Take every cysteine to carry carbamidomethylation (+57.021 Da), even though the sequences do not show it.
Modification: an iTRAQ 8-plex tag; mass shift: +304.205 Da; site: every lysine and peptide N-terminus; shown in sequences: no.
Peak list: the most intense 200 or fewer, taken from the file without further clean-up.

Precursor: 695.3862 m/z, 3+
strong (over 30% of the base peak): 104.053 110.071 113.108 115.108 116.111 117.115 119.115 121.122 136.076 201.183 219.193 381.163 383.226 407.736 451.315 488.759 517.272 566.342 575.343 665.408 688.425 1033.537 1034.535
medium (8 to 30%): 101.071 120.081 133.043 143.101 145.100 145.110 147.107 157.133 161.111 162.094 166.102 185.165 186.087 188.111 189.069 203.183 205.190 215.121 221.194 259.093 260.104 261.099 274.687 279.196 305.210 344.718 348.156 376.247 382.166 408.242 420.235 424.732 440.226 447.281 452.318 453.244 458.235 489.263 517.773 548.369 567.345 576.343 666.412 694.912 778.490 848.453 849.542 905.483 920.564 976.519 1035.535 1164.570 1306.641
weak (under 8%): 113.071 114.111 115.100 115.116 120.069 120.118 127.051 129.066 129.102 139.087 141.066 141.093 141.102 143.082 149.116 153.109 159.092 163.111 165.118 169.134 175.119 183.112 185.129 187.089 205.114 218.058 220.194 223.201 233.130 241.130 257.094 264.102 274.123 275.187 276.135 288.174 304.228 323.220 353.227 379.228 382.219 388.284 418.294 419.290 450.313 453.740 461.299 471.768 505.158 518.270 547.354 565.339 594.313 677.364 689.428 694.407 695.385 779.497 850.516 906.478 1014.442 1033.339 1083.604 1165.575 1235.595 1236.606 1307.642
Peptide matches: no reliable match
Neutral mass: 2083.137 Da

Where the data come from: The digestion used trypsin. Instrument for these spectra: Q Exactive.